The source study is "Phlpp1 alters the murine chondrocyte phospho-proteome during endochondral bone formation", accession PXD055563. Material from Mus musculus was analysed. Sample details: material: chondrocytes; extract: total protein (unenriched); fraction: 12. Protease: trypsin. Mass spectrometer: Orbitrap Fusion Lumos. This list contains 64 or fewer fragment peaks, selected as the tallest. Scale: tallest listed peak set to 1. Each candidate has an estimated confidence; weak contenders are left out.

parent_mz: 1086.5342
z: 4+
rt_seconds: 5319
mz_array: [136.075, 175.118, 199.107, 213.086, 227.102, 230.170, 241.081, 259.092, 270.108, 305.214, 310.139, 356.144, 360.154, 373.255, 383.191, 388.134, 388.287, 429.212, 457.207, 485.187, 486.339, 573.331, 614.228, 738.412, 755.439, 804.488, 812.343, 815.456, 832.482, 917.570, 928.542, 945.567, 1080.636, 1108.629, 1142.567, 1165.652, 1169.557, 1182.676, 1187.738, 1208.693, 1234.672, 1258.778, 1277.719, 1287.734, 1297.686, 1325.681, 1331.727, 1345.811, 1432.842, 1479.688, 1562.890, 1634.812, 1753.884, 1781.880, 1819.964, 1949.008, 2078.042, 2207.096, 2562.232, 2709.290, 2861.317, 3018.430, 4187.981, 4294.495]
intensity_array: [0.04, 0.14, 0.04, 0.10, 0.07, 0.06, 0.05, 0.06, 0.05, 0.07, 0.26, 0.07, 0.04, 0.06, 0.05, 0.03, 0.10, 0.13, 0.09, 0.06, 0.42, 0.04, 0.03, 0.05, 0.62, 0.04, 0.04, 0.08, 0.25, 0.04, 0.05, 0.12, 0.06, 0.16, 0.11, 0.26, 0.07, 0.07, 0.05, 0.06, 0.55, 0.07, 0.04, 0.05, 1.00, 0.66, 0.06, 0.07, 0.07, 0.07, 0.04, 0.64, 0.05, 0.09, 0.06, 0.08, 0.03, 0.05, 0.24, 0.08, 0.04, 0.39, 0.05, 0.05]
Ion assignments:
  175.118 y1 +R
  373.255 y3 +VV
  486.339 y4 +I
  755.439 y7 +PGD
  1187.738 y8 +K[+304.2071]
  1258.778 y9 +A
  1345.811 y10 +S
  1432.842 y11 +S
  1819.964 y14 +EEE
  1949.008 y15 +E
  2078.042 y16 +E
  2207.096 y17 +E
  2562.232 y20 +PEE
  2709.290 y21 +F
  3018.430 y24 +PPD
  832.482 b4
  945.567 b5 +L
  1108.629 b6 +Y
  1165.652 b7 +G
  1325.681 b8 +C[+57.0215]
  1634.812 b11 +PPD
  1781.880 b12 +F
  738.412 y7-NH3
  573.331 b2-NH3
  815.456 b4-NH3
  928.542 b5-NH3
  804.488 a4
  917.570 a5
  1080.636 a6
  1297.686 a8
  1753.884 a12
  199.107 PE-CO internal
  213.086 PD internal
  227.102 PE internal
  241.081 EE-H2O internal
  259.092 EE internal
  270.108 PGD internal
  310.139 PPD internal
  356.144 PEE internal
  360.154 PDF internal
  383.191 PGDI internal
  388.134 EEE internal
  457.207 PPDF internal
  485.187 PEEE internal
  614.228 PEEEE internal
  136.075 immonium Y
  305.214 tag ion
Sequence: [+304.2071]-REIELYGC[+57.0215]PPDFPEEEEEEEESSAK[+304.2071]PGDIVVR - confident, 99%
PTMs: a TMTpro tag on the N-terminus, carbamidomethylation on C8 and a TMTpro tag on K25
Formula: C176[13C]14H294N42[15N]4O67S
Intensity explained: 82%
Bond coverage: 19 of 31
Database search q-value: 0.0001
Protein: Leucine--tRNA ligase, cytoplasmic (Lars1, Q8BMJ2)
Location: 108-139
Measured neutral mass: 4342.108 Da
Order taken from the database: R1-E4, P9-D11, P13-E15, P26-D28